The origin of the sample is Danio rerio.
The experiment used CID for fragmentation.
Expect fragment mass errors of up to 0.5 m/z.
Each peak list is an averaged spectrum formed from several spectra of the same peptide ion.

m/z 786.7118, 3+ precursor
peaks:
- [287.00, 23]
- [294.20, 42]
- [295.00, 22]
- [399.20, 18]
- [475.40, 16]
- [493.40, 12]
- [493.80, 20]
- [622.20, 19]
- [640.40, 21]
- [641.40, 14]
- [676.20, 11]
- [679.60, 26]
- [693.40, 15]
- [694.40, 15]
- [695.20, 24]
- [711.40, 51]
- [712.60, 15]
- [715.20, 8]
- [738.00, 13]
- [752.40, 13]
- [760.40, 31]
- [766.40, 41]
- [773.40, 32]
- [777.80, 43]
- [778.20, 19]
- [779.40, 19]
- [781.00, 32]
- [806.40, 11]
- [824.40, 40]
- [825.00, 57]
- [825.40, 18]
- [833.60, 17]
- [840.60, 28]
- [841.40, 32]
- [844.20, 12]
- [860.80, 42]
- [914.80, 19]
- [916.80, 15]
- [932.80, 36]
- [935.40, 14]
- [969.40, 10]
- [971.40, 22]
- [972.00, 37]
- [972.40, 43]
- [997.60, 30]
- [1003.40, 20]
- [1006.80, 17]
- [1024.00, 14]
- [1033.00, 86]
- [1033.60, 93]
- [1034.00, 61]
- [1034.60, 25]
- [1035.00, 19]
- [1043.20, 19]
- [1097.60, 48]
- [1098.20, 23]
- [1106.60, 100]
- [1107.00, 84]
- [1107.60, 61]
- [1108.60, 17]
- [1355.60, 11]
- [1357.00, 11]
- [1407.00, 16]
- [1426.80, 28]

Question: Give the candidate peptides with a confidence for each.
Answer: {"TDSLLYLKEEYYEAM(+15.99)QAFK": "99%"}

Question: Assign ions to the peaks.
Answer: [(294.20, "y2"), (493.40, "y4"), (640.40, "y5"), (711.40, "y6"), (840.60, "y7"), (1003.40, "y8"), (833.60, "y13^2+"), (914.80, "y14^2+"), (971.40, "y15^2+"), (693.40, "b6"), (806.40, "b7"), (1355.60, "b11"), (824.40, "b13^2+"), (997.60, "b16^2+"), (1033.00, "b17^2+"), (1106.60, "b18^2+"), (475.40, "y4-H2O"), (399.20, "b4-H2O"), (1024.00, "b17-H2O^2+"), (1097.60, "b18-H2O^2+"), (781.00, "precursor-H2O^3+"), (712.60, "y6 isotope")]

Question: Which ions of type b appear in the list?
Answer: b6, b7, b11, b13, b16, b17 and b18.